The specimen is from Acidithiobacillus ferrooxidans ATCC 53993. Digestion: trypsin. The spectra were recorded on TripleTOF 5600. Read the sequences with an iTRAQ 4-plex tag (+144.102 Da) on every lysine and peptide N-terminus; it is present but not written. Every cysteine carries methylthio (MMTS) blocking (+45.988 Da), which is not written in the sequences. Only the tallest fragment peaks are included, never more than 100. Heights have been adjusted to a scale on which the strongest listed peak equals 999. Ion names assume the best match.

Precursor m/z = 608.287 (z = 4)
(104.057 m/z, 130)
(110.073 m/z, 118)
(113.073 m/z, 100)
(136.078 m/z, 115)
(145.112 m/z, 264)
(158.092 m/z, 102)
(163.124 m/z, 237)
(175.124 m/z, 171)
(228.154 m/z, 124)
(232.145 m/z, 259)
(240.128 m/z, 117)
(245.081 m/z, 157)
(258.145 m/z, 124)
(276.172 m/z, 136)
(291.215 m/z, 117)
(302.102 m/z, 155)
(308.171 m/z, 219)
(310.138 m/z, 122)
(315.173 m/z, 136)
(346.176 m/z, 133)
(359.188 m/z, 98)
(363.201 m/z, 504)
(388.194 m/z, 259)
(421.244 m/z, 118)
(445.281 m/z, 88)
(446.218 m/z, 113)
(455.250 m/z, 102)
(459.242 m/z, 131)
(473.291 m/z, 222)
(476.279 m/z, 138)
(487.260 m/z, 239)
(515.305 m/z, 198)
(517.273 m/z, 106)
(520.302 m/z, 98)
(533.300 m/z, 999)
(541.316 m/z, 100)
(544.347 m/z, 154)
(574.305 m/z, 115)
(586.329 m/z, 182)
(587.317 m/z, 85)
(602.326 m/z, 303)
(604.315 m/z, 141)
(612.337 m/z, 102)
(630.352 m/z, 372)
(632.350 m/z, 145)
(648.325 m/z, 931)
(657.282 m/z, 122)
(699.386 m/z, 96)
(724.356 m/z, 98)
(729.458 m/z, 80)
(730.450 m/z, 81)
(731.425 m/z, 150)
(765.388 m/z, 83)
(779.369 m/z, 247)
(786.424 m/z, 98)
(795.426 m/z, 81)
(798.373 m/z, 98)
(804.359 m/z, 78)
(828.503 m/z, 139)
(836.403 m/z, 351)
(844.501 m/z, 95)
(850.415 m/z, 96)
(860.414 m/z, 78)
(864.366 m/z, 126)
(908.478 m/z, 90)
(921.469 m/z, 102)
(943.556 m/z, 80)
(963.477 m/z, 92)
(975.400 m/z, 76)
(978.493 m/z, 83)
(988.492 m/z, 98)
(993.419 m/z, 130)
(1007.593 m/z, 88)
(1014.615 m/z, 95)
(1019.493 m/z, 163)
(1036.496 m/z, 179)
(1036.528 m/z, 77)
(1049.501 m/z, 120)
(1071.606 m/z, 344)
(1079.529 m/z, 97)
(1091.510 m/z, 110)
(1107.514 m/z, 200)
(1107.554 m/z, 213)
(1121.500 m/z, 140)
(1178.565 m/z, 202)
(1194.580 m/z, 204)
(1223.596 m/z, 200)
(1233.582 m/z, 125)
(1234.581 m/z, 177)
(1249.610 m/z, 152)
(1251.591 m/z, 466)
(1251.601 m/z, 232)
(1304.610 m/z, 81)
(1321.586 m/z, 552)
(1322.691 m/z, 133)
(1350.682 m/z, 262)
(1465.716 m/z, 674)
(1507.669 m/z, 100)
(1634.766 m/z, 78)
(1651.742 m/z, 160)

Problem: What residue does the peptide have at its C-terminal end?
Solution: R = arginine.

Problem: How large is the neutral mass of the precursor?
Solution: 2429.119 Da; that is (m/z − 1.00728) times 4.

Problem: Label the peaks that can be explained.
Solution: 136.08 Imm-Y, 158.09 y(1)-NH3+, 232.15 b(1)+, 258.15 internal GIS, 346.18 y(3)-NH3+, 363.20 y(3)+, 445.28 a(3)+, 473.29 b(3)+, 476.28 y(4)+, 533.30 y(5)+, 602.33 b(4)+, 648.33 y(6)+, 724.36 b(12)-H2O++, 765.39 b(5)+, 779.37 y(7)+, 836.40 y(8)+, 1019.49 b(7)-NH3+, 1036.53 b(7)+, 1091.51 y(20)-NH3++, 1107.55 b(8)+, 1194.58 b(9)+, 1233.58 b(10)-H2O+, 1234.58 b(10)-NH3+, 1251.60 b(10)+, 1350.68 b(11)+, 1465.72 b(12)+, 1634.77 b(14)-NH3+, 1651.74 b(14)+

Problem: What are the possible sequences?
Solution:
- SLQEYRDASGVDEGMDGISTR: 99%